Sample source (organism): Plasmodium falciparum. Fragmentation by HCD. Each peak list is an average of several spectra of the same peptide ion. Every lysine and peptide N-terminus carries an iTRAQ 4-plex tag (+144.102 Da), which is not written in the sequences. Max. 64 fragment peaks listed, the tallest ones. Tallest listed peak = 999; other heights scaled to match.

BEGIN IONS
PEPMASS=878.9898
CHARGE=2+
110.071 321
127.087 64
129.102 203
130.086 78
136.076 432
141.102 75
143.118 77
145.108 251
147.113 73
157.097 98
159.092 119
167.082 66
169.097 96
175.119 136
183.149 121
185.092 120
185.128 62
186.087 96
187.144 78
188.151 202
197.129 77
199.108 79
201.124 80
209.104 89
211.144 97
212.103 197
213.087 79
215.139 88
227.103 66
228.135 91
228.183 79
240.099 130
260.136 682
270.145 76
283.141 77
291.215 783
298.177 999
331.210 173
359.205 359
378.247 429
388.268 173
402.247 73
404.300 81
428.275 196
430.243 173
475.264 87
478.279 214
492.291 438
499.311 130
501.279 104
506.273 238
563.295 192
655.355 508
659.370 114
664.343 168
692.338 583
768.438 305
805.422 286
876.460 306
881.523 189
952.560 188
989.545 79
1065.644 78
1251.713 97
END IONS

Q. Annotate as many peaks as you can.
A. y1 at 291.22; y2 at 378.25; y3 at 492.29; y4 at 655.36; y5 at 768.44; y6 at 881.52; y7 at 952.56; y8 at 1065.64; y10 at 1251.71; b1 at 260.14; b2 at 359.21; b3 at 506.27; b4 at 563.30; b5 at 692.34; b6 at 805.42; b7 at 876.46; b8 at 989.55; y3-NH3 at 475.26; a2 at 331.21; a3 at 478.28; a5 at 664.34; internal LA at 185.13; Y immonium at 136.08; tag ion at 145.11

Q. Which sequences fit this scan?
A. DVFGELALLYNSK
Probability: 0.99
Alternatives: n/a

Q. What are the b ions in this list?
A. b1, b2, b3, b4, b5, b6, b7 and b8.

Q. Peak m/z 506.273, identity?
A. Identity of m/z 506.273: b3 - the first 3 residues (DVF), charge 1+.

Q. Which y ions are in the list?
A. y1, y2, y3, y4, y5, y6, y7, y8 and y10.